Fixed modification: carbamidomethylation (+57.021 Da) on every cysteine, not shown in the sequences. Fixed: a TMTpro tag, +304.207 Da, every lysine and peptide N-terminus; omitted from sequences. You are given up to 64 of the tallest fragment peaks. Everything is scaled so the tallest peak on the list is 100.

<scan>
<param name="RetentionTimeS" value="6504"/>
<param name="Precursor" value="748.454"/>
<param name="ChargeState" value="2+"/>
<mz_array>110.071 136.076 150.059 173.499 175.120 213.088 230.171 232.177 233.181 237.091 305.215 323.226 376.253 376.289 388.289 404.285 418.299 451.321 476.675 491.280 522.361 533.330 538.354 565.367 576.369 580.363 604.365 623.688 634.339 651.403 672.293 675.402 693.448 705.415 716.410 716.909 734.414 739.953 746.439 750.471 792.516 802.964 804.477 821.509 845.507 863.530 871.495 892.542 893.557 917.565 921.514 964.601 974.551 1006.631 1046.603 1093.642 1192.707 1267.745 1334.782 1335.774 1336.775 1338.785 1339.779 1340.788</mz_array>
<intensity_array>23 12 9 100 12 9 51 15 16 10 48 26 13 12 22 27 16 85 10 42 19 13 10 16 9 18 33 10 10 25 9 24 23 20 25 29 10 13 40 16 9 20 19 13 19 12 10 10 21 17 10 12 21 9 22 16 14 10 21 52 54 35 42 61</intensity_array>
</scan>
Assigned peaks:
451.321: y_1+
522.361: y_2+
651.403: y_3+
750.471: y_4+
821.509: y_5+
892.542: y_6+
376.253: b_1+
491.280: b_2+
604.365: b_3+
675.402: b_4+
746.439: b_5+
845.507: b_6+
974.551: b_7+
804.477: y_5-NH3+
576.369: a_3+
305.215: intact tag
Possible peptides:
#1 ADLAAVEAK (99%)
Mods: only the fixed ones; Chemical formula: C54[13C]14H116N12[15N]4O20; Theoretical neutral mass: 1494.8903 Da; Matched intensity: 30%; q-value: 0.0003; From protein: Cytoplasmic dynein 1 heavy chain 1 (Dync1h1, Q9JHU4); Precursor neutral mass: 1494.893 Da

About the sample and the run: Sample species: Mus musculus. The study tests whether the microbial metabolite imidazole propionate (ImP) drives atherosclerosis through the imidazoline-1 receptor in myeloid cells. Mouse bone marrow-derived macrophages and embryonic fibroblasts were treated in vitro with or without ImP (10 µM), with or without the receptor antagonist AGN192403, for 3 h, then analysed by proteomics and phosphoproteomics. The protein sample was treated with trypsin for digestion. MS instrument: Orbitrap Fusion | fragmentation: HCD.